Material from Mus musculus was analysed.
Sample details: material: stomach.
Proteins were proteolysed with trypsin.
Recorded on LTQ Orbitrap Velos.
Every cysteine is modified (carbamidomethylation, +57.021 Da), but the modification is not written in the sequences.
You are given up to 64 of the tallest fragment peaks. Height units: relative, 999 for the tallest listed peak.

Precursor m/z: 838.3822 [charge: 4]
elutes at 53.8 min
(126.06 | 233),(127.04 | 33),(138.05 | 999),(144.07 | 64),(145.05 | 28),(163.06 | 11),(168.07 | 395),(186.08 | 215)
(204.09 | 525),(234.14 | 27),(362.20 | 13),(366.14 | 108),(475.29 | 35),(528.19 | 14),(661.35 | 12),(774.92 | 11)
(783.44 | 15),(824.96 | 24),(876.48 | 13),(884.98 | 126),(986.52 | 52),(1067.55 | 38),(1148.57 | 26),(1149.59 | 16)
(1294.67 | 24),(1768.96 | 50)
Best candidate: LHRLN[+1784.6344]ASIADLQSK
Assignment confidence: fairly high
Modified residues: an N-glycan of composition HexNAc4Hex6 on N5
Mass error: -1.0 ppm
Bonds covered: 4 of 13
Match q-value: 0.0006
Labelled peaks:
(126.06 | 233) none,(127.04 | 33) none,(138.05 | 999) HexNAc fragment,(144.07 | 64) HexNAc fragment,(145.05 | 28) none,(163.06 | 11) none,(168.07 | 395) HexNAc-2H2O,(186.08 | 215) HexNAc-H2O
(204.09 | 525) HexNAc,(234.14 | 27) y2,(362.20 | 13) y3,(366.14 | 108) HexHexNAc,(475.29 | 35) y4,(528.19 | 14) Hex2HexNAc,(661.35 | 12) y6,(774.92 | 11) none
(783.44 | 15) Y0^2+,(824.96 | 24) none,(876.48 | 13) none,(884.98 | 126) Y1^2+,(986.52 | 52) Y2^2+,(1067.55 | 38) Y3^2+,(1148.57 | 26) Y4^2+,(1149.59 | 16) none
(1294.67 | 24) none,(1768.96 | 50) Y1